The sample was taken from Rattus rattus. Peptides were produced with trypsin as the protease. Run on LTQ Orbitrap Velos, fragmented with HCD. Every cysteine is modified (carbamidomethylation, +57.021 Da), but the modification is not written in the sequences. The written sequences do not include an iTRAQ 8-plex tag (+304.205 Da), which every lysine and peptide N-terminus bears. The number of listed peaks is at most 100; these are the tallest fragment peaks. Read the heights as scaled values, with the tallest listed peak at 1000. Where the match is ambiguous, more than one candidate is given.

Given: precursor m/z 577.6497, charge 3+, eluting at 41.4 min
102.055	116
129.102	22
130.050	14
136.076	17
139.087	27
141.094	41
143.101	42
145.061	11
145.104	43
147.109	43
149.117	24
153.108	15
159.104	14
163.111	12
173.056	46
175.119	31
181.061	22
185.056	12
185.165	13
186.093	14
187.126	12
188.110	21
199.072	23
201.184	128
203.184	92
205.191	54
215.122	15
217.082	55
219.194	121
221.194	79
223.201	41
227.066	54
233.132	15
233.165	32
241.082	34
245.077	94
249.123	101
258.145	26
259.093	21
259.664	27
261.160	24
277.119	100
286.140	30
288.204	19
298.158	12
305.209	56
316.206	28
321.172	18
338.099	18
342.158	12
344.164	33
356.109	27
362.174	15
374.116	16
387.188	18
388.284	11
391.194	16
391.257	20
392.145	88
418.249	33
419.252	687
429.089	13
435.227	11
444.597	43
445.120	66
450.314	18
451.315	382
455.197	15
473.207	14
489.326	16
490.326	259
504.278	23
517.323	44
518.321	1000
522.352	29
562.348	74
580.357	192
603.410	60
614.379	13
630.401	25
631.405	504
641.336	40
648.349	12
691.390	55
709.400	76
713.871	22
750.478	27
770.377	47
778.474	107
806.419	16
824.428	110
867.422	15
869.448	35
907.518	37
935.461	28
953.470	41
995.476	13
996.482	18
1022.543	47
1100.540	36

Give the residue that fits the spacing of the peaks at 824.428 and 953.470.
Peak-to-peak difference 129.042; matches glutamate (E), residue mass 129.043.

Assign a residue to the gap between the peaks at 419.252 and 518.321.
The spacing of 99.069 matches valine (V), whose residue mass is 99.068.

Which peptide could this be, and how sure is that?
#1 NVIFEDEEK	99%

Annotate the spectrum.
y1 451.315
y2 580.357
y3 709.400
y4 824.428
y5 953.470
y6 1100.540
b1 419.252
b2 518.321
b3 631.405
b4 778.474
b5 907.518
b6 1022.543
y2-H2O 562.348
y3-H2O 691.390
y4-H2O 806.419
y5-H2O 935.461
b3-NH3 614.379
a1 391.257
a2 490.326
a3 603.410
a4 750.478
internal-ED-CO 217.082
internal-ED-H2O 227.066
internal-IF-CO 233.165
internal-EE-H2O 241.082
internal-ED 245.077
internal-FE-CO 249.123
internal-EE 259.093
internal-IF 261.160
internal-FE 277.119
internal-EDE-H2O 356.109
internal-EDE 374.116
internal-FED 392.145
imm E 102.055
tag ion 305.209

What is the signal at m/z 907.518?
The peak at m/z 907.518 is assigned to b5, which represents the first 5 residues (NVIFE), charge 1+.

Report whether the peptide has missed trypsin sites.
No missed cleavages.

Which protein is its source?
Golgi associated, gamma adaptin ear containing, ARF binding protein 1 (Gga1, A0A8I6GLY6, Rattus norvegicus), residues 166 to 174; number of other genes with the same peptide: 1.